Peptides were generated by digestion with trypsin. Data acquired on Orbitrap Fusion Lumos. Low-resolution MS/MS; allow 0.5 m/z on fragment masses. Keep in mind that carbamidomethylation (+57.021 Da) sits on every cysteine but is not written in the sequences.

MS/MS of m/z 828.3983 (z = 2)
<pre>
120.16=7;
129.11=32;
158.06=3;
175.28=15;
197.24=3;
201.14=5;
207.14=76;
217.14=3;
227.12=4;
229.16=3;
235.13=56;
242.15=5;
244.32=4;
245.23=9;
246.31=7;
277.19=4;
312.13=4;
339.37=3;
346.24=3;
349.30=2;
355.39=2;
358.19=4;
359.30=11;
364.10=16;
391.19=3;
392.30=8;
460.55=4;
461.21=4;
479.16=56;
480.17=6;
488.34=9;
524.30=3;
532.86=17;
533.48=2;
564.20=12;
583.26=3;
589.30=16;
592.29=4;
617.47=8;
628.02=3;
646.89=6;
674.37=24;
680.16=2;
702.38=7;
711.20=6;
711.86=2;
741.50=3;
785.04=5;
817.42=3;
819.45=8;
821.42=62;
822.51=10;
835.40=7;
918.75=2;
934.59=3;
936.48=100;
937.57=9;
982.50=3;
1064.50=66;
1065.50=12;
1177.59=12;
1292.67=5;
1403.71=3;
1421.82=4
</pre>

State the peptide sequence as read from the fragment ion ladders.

Precursor m/z 828.3983 at 2+ works out to 1654.782 Da neutral mass.

y series, C-terminal end first, starting from the mass of water plus a proton (19.018):
y1 175.28: +156.26 = R
y3 359.30: +184.02 = possibly A + L/I, or P + S (order not shown)
y4 488.34: +129.04 = E
y5 617.47: +129.13 = E
y6 674.37: +56.90 = G
y7 821.42: +147.05 = F
y8 936.48: +115.06 = D
y9 1064.50: +128.02 = K/Q
y10 1177.59: +113.09 = L/I
y11 1292.67: +115.08 = D
y12 1421.82: +129.15 = E
MH+ - last y ion: 233.97 = possibly A + Y, or F + S, or H + P, or M(+15.99) + S (order not shown)

With a proton (1.007) as the starting point, the b ladder from the N-terminus reads:
b2 235.13: +234.12 = possibly A + Y, or F + S, or H + P, or M(+15.99) + S (order not shown)
b3 364.10: +128.97 = E
b4 479.16: +115.06 = D
b5 592.29: +113.13 = L/I
b7 835.40: +243.11 = possibly D + K/Q, or E + N, or G + W, or R + S (order not shown)
b8 982.50: +147.10 = F

Together the steps give [234.12 Da]EDL(K/Q)DFGEE[184.02 Da]R, with each open stretch written as its mass. Leu and Ile weigh the same, so both are written L.

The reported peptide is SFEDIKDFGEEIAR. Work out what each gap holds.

234.12 = SF (calculated 234.100)
184.02 = IA (calculated 184.121)
Total: 1654.784 Da calculated, 1654.782 Da from the precursor.

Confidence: 0.99
Assigned peaks: y(1) +R 175.28; y(3) +IA 359.30; y(4) +E 488.34; y(5) +E 617.47; y(6) +G 674.37; y(7) +F 821.42; y(8) +D 936.48; y(9) +K 1064.50; y(9)²⁺ 532.86; y(10) +I 1177.59; y(10)²⁺ 589.30; y(11) +D 1292.67; y(11)²⁺ 646.89; y(12) +E 1421.82; y(13)²⁺ +F 785.04; b(2) +SF 235.13; b(3) +E 364.10; b(4) +D 479.16; b(5) +I 592.29; b(7) +KD 835.40; b(8) +F 982.50; y(1)-NH3 158.06; y(2)-NH3 229.16; y(12)-H2O 1403.71; b(2)-H2O 217.14; b(3)-H2O 346.24; b(4)-H2O 461.21; b(6)-H2O 702.38; b(7)-H2O 817.42; a(2) 207.14; a(5) 564.20; precursor-H2O²⁺ 819.45; immonium F 120.16; b(4) iso1 480.17; y(7) iso1 822.51; y(8) iso1 937.57; y(9) iso1 1065.50